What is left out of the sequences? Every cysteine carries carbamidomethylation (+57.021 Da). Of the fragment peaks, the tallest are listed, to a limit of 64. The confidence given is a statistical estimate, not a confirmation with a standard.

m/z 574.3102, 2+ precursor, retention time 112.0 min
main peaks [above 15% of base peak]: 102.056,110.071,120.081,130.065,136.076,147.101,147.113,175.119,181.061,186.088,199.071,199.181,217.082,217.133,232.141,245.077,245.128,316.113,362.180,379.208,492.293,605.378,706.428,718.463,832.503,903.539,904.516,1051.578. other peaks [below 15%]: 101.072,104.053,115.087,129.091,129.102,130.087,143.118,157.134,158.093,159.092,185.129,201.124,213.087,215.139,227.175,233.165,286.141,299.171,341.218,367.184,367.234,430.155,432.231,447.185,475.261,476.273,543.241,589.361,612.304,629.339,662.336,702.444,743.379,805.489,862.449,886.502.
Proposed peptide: DEANLLLFGR (confidence 99%)
PTMs: none
Formula: C51H82N14O16
Theoretical neutral mass: 1146.6033 Da
Matched intensity: 55%
Bonds covered: 8 of 9
Protein match: AAA+ ATPase domain-containing protein (CHLRE_06g297850v5, A0A2K3DQQ4)
Location: 4727-4736
Taxon: Chlamydomonas reinhardtii
Observed mass: 1146.606 Da
Stretches of unproven order: D1-E2
Labelled peaks: 245.077 [b2]; 120.081 [imm(F)]; 217.082 [a2]; 605.378 [y5]; 492.293 [y4]; 175.119 [y1]; 832.503 [y7]; 379.208 [y3]; 903.539 [y8]; 232.141 [y2]; 186.088 [internal AN]; 199.181 [internal LL-28]; 316.113 [b3]; 718.463 [y6]; 362.180 [y3-17]; 102.056 [imm(E)]; 158.093 [y1-17]; 543.241 [b5]; 430.155 [b4]; 299.171 [internal ANL]; 341.218 [internal NLL]; 227.175 [internal LL]

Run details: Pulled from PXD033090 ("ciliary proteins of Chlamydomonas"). Organism: Chlamydomonas reinhardtii. The study asks how different transition zone proteins control the protein composition of cilia in Chlamydomonas reinhardtii. Cilia were isolated from wild type and three transition zone mutants (tctn1, cep290, nphp4) and profiled by label-free proteomics. Sample details: strain: 21gr (CC-1690, mt+); genotype: wild type; material: cilia. The protease here was trypsin. Tandem mass spectra were obtained on Q Exactive HF by means of HCD fragmentation.